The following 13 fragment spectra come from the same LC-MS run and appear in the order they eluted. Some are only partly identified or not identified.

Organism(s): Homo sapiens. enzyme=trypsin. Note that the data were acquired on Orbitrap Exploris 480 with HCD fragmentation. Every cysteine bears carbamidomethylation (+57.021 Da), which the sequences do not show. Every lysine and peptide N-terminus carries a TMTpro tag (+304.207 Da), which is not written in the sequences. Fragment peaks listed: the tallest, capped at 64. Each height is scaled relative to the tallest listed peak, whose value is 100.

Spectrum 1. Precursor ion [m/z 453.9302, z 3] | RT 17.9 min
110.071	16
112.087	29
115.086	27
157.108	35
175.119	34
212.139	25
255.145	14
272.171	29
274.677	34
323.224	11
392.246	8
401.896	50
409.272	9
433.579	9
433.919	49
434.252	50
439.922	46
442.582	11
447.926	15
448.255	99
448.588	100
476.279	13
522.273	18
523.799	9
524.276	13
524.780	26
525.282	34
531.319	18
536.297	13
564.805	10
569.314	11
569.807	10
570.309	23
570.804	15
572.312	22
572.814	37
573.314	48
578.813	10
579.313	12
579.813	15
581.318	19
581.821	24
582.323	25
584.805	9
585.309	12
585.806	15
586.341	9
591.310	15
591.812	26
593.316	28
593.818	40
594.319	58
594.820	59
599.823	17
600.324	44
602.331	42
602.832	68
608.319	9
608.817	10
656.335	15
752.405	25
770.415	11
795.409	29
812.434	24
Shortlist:
1) SRPETGRPR [80%]
2) anything else [20%]
Peak identities:
448.588,precursor-NH3(3+) 13C
448.255,precursor-NH3(3+)
157.108,y1-H2O
175.119,y1
274.677,b2(2+)
272.171,y2
112.087,imm(R-NH3)
795.409,y7-NH3
812.434,y7
531.319,b2-NH3
447.926,precursor-H2O(3+)
255.145,y2-NH3
536.297,b7-NH3(2+)
569.314,y5-NH3
586.341,y5
392.246,b1

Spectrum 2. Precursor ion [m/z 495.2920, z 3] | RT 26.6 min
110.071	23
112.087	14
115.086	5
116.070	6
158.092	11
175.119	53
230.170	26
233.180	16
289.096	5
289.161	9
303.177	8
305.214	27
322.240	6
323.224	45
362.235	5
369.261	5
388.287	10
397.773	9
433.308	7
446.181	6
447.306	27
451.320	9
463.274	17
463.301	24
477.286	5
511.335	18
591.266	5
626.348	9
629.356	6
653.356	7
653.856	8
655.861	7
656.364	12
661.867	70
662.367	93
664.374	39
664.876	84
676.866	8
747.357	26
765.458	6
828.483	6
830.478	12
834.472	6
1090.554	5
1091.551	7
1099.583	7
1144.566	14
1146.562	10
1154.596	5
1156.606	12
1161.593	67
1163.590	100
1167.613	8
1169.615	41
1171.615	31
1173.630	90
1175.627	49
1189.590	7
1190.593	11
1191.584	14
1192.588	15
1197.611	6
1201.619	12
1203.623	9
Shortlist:
1) KGVQCQR [90%]
Modified residues: only the fixed ones; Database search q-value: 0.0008
Peak identities:
175.119,y1
305.214,tag ion
447.306,b3(2+)
747.357,y6
511.335,b4(2+)
112.087,imm(R-NH3)
158.092,y1-NH3
397.773,b2(2+)
303.177,y2
446.181,y3-NH3
591.266,y4
369.261,b1(2+)

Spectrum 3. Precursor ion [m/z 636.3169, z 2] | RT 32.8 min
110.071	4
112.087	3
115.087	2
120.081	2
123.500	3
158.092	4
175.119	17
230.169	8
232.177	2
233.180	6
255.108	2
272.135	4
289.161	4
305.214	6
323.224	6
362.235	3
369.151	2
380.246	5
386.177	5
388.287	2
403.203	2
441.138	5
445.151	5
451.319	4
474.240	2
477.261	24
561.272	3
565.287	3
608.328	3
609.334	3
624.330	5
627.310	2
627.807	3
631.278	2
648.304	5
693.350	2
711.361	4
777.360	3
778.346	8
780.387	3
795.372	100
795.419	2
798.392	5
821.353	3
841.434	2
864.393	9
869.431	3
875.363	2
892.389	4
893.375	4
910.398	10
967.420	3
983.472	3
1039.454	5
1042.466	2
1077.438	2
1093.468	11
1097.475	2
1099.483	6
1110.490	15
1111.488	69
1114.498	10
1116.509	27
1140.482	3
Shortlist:
1) GDFSSANNR [99%]
Modified residues: only the fixed ones; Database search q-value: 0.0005; Species: Homo sapiens
Peak identities:
795.372,y7
477.261,b2
175.119,y1
910.398,y8
778.346,y7-NH3
305.214,tag ion
624.330,b3
648.304,y6
798.392,b5
386.177,y3-NH3
158.092,y1-NH3
272.135,y2-NH3
892.389,y8-H2O
893.375,y8-NH3
711.361,b4
289.161,y2
112.087,imm(R-NH3)
777.360,y7-H2O
362.235,b1
869.431,b6
627.807,precursor-NH3(2+)
561.272,y5
983.472,b7
780.387,b5-H2O
627.310,precursor-H2O(2+)
474.240,y4
631.278,y6-NH3
693.350,b4-H2O
841.434,a6
403.203,y3
120.081,imm(F)

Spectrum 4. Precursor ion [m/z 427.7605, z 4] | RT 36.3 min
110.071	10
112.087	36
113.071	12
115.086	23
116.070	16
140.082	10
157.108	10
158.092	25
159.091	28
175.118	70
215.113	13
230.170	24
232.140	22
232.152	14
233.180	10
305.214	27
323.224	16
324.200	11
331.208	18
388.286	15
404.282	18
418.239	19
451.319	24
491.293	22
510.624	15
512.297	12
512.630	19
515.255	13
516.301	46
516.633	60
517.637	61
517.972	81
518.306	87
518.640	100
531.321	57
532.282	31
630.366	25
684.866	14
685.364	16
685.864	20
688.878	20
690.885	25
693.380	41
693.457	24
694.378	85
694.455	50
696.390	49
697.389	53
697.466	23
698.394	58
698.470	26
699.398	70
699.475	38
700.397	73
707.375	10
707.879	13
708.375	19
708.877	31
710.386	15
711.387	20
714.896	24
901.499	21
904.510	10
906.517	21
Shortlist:
1) WRPKNSVGR [99%]
Modified residues: only the fixed ones; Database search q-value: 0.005; Species: Homo sapiens
Peak identities:
175.118,y1
531.321,y7(2+)
112.087,imm(R-NH3)
532.282,y5
159.091,imm(W)
305.214,tag ion
158.092,y1-NH3
630.366,b2-NH3
232.140,y2
491.293,b1
418.239,y4
331.208,y3
515.255,y5-NH3
215.113,y2-NH3
324.200,b2(2+)
157.108,y1-H2O

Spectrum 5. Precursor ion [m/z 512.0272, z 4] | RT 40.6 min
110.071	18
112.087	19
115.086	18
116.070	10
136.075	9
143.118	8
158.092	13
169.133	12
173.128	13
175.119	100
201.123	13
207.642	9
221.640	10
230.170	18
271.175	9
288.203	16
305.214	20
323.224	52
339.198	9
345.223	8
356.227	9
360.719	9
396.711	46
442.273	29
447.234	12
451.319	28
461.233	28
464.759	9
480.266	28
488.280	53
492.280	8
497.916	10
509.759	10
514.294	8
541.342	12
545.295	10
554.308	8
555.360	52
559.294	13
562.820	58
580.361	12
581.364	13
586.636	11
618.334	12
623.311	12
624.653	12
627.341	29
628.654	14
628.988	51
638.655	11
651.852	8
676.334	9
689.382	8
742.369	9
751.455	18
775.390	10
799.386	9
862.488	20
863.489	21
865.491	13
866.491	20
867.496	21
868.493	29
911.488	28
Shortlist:
1) TRDDEPVCGRPLGIR [99%]
Modified residues: only the fixed ones; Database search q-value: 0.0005; Species: Homo sapiens
Peak identities:
175.119,y1
562.820,y10(2+)
555.360,y5
396.711,b4(2+)
627.341,y11(2+)
461.233,b5(2+)
911.488,y8-NH3
305.214,tag ion
112.087,imm(R-NH3)
751.455,y7-NH3
288.203,y2
559.294,b7(2+)
158.092,y1-NH3
618.334,y11-H2O(2+)
586.636,b13(3+)
775.390,b4-NH3
509.759,b6(2+)
339.198,b3(2+)
742.369,y13(2+)
271.175,y2-NH3
464.759,y8(2+)
514.294,y9(2+)
554.308,y10-NH3(2+)
345.223,y3

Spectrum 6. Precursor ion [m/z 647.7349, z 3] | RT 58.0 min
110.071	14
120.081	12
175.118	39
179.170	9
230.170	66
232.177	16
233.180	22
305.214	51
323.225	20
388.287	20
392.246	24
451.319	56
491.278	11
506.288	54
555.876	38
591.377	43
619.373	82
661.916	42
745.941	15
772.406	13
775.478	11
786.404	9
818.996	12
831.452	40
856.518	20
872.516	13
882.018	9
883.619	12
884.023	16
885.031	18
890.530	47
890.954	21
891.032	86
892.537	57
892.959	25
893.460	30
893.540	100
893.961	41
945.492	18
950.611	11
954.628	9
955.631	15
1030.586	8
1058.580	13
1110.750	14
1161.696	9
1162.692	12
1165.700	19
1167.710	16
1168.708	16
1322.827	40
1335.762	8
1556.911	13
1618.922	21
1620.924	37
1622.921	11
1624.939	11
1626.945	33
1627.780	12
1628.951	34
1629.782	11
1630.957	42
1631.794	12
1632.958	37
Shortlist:
1) SNLPDNLKK [99%]
Modified residues: only the fixed ones; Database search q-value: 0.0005; Species: Homo sapiens
Peak identities:
619.373,b3
451.319,y1
506.288,b2
305.214,tag ion
591.377,a3
661.916,y6(2+)
1322.827,y6
831.452,b5
555.876,y4(2+)
392.246,b1
945.492,b6
745.941,b8(2+)
1110.750,y4
1058.580,b7
872.516,internal PDNLK
883.619,y2
775.478,y8(2+)
1030.586,a7

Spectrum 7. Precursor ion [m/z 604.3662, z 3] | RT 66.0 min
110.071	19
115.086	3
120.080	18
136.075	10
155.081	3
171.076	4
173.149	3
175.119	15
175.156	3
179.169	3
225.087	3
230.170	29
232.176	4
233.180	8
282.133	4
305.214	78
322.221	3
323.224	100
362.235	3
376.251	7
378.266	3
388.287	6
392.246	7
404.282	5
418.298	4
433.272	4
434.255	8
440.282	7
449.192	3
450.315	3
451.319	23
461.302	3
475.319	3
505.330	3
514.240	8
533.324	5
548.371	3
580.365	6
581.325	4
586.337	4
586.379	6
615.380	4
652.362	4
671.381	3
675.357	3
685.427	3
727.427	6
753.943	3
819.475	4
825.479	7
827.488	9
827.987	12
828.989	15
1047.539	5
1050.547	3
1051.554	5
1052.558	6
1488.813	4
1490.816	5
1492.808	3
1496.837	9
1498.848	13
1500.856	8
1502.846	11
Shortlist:
1) EFAKFEK [90%]
Modified residues: only the fixed ones; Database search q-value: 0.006; Species: Homo sapiens
Peak identities:
305.214,tag ion
451.319,y1
120.080,imm(F)
434.255,b1
727.427,y3
580.365,y2
581.325,b2
652.362,b3

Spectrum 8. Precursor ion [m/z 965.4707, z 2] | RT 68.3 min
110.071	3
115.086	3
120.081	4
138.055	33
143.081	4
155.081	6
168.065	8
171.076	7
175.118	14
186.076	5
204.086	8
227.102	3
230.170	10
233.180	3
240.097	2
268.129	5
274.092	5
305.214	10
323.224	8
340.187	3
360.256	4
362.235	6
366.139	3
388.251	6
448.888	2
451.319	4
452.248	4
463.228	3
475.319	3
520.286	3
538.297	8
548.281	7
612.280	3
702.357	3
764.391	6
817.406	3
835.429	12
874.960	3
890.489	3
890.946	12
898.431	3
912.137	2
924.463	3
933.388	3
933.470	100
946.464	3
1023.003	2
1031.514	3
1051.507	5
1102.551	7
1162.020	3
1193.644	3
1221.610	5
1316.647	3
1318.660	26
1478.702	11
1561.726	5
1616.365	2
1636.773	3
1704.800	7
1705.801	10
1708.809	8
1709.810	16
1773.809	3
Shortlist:
1) M[+15.9949]CPGLSEAPELYSR [99%]
Modified residues: oxidation on M1; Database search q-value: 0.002; Species: Homo sapiens
Peak identities:
933.470,precursor-CH4SO(2+)
1318.660,y12
175.118,y1
835.429,y7
1478.702,y13
305.214,tag ion
538.297,y4
1102.551,b8-CH4SO
548.281,b2-CH4SO
764.391,y6
1051.507,y9
1221.610,y11
452.248,b1
340.187,internal PEL
1031.514,b7-CH4SO
612.280,b2
702.357,b4-CH4SO
520.286,y4-H2O
946.464,y8-H2O

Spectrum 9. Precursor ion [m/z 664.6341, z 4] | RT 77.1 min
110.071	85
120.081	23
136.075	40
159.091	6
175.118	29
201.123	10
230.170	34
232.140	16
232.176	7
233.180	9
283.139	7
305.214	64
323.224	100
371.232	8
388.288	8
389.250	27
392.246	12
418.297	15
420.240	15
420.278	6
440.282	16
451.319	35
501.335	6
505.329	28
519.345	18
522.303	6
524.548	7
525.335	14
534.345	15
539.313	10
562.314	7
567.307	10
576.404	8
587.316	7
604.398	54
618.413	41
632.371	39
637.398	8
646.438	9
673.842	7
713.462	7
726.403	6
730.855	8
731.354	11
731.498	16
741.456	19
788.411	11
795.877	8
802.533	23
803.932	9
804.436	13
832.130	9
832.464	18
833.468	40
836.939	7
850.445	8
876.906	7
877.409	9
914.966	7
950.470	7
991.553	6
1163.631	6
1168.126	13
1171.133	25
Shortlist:
1) FKVEESYDLKDTLR [90%]
Modified residues: only the fixed ones; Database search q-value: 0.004; Species: Homo sapiens
Peak identities:
305.214,tag ion
136.075,imm(Y)
175.118,y1
389.250,y3
120.081,imm(F)
525.335,y6(2+)
804.436,b8(2+) 13C
803.932,b8(2+)
836.939,y11(2+)

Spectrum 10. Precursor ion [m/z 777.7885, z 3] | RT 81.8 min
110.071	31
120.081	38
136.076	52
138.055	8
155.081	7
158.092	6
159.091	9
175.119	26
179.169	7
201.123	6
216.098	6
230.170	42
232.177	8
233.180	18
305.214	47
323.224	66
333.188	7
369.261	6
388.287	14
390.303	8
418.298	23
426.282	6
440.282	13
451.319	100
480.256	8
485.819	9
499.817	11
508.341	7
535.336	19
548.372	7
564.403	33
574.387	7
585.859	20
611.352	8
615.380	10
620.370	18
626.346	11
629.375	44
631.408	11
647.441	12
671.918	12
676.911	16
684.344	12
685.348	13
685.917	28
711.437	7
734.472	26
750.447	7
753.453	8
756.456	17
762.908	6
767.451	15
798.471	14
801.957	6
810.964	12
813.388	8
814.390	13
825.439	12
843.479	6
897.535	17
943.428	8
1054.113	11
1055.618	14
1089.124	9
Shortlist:
1) KNFATSLYSM[+15.9949]IK [99%]
Modified residues: oxidation on M10; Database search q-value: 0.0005; Species: Homo sapiens
Peak identities:
451.319,y1
136.076,imm(Y)
305.214,tag ion
629.375,b6(2+)
120.081,imm(F)
564.403,y2
685.917,b7(2+)
734.472,y4-CH4SO
585.859,b5(2+)
535.336,b4(2+)
620.370,b6-H2O(2+)
897.535,y5-CH4SO
756.456,precursor-CH4SO(3+)
676.911,b7-H2O(2+)
767.451,b8(2+)
798.471,y4
810.964,b9(2+)
647.441,y3-CH4SO
499.817,b3(2+)
711.437,y3
369.261,b1(2+)
426.282,b2(2+)
201.123,internal SL
801.957,b9-H2O(2+)

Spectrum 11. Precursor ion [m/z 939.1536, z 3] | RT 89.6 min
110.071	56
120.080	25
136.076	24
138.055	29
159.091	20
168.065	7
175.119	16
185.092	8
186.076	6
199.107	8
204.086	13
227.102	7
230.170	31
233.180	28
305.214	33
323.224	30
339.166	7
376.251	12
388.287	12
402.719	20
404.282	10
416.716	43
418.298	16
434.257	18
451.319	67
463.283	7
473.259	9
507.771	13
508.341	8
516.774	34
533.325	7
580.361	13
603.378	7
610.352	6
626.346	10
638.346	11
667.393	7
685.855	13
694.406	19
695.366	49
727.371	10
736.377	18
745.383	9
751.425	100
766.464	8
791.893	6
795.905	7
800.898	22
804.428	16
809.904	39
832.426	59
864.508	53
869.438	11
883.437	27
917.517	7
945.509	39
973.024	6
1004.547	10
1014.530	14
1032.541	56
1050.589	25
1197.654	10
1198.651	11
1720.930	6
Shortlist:
1) EGFGHLSPTGTTEFWLGNEK [99%]
Modified residues: only the fixed ones; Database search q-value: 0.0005; Species: Homo sapiens
Peak identities:
751.425,y4
451.319,y1
832.426,b5
110.071,imm(H)
1032.541,b7
864.508,y5
695.366,b4
416.716,b5(2+)
809.904,b13(2+)
945.509,b6
516.774,b7(2+)
305.214,tag ion
883.437,b14(2+)
120.080,imm(F)
1050.589,y6
800.898,b13-H2O(2+)
159.091,imm(W)
694.406,y3
434.257,b1
736.377,b12-H2O(2+)
804.428,a5
1014.530,b7-H2O
580.361,y2
685.855,b11-H2O(2+)
507.771,b7-H2O(2+)
1198.651,y7 13C
638.346,b3
1197.654,y7
1004.547,a7
473.259,b6(2+)
745.383,b12(2+)
199.107,internal PT
185.092,internal SP
917.517,a6
463.283,a2
610.352,a3

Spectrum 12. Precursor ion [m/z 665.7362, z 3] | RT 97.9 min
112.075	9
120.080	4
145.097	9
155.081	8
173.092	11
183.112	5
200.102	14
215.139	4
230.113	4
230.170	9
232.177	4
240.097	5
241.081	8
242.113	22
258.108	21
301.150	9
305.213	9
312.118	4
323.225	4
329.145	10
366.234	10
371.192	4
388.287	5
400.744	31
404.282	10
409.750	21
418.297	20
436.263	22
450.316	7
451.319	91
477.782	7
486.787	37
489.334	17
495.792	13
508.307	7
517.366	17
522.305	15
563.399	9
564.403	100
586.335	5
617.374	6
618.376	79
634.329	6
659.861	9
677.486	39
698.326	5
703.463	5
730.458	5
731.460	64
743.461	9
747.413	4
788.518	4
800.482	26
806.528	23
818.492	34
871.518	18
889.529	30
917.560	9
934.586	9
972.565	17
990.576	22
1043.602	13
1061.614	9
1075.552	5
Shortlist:
1) IAELSATAQEIIK [99%]
Modified residues: only the fixed ones; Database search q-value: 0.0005; Species: Homo sapiens
Peak identities:
564.403,y2
451.319,y1
618.376,b3
731.460,b4
677.486,y3
818.492,b5
889.529,b6
800.482,b5-H2O
806.528,y4
990.576,b7
258.108,internal QE
418.297,b1
871.518,b6-H2O
972.565,b7-H2O
489.334,b2
200.102,internal AQ
1043.602,b8-H2O
173.092,internal AT
329.145,internal AQE
934.586,y5
305.213,tag ion
1061.614,b8
145.097,internal AT-CO
917.560,y5-NH3
301.150,internal TAQ
155.081,internal AT-H2O
240.097,internal QE-H2O
703.463,a4
371.192,internal QEI
230.113,internal QE-CO
788.518,y4-H2O

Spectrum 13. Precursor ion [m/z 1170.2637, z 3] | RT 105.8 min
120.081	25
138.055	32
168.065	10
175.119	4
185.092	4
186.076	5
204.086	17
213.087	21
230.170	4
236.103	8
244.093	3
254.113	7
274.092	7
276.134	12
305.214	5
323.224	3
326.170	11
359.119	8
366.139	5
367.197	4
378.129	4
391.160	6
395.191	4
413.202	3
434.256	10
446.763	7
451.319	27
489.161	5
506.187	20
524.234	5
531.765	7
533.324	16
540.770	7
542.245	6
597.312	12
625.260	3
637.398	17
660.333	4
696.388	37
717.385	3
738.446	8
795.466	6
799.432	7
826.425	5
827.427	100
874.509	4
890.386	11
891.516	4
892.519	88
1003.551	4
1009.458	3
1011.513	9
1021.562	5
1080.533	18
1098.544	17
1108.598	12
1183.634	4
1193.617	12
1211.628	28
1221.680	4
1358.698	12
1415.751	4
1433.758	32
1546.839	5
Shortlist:
1) EVYMPSSIFQDDFVIPDISEPGTWK [99%]
Modified residues: only the fixed ones; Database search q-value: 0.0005
Peak identities:
827.427,b4
892.519,y5
696.388,b3
1433.758,y10
1211.628,b8
451.319,y1
120.081,imm(F)
213.087,internal PD
506.187,internal FQDD
1080.533,b7-H2O
637.398,y2
1098.544,b7
533.324,b2
1193.617,b8-H2O
1358.698,b9
276.134,internal FQ
1108.598,y7
326.170,internal IPD
434.256,b1
1011.513,b6
359.119,internal QDD
738.446,y3
799.432,a4
446.763,y5(2+)
542.245,internal PDISE
795.466,y4
391.160,internal FQD
1021.562,y6
1546.839,y11
305.214,tag ion
1003.551,y6-H2O
1415.751,y10-H2O
185.092,internal PS
1183.634,a8
874.509,y5-H2O
1221.680,y8
378.129,internal DDF
660.333,internal PSSIFQ
244.093,internal QD
717.385,y10(2+)
413.202,internal PDIS